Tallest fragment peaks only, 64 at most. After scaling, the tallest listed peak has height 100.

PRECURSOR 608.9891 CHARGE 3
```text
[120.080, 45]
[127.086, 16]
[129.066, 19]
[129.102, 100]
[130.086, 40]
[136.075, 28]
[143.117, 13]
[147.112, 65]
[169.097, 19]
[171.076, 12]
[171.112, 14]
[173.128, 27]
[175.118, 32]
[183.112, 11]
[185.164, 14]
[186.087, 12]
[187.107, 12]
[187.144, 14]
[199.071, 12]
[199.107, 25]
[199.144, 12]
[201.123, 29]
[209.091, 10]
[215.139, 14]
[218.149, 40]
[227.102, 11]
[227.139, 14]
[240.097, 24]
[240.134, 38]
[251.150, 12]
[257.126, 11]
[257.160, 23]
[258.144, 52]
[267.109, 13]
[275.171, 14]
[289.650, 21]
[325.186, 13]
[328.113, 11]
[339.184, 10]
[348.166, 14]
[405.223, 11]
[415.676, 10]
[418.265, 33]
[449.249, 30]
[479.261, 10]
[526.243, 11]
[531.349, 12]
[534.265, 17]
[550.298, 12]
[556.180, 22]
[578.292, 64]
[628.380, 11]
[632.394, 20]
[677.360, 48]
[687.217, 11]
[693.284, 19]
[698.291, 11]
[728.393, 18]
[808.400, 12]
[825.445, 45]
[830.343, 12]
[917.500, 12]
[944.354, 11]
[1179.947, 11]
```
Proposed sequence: [Delta:H(2)C(2)]-TAIHEVMEQQTISIAK
Posterior probability: 0.85
Modified residues: an acetaldehyde adduct on the N-terminus; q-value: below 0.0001; Protein: DNA replication licensing factor MCM7 (MCM7, P33993); Protein positions: 456-471; Organism: Homo sapiens; Residues whose order the peaks leave open: T1-A2, I3-H4, E8-Q10, S13-I14
Fragment ions:
147.112 y1
218.149 y2
418.265 y4
531.349 y5
632.394 y6
199.107 b2
449.249 b4
578.292 b5
289.650 b5²⁺
677.360 b6
339.184 b6²⁺
808.400 b7
129.102 y1-H2O
130.086 y1-NH3
201.123 y2-NH3
171.112 a2
550.298 a5
479.261 IHEV internal

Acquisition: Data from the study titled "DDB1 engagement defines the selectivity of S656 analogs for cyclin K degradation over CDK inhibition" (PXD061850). The sample was taken from Homo sapiens. Proteins were subjected to digestion with trypsin. Tandem mass spectra were obtained on Q Exactive HF by means of HCD fragmentation.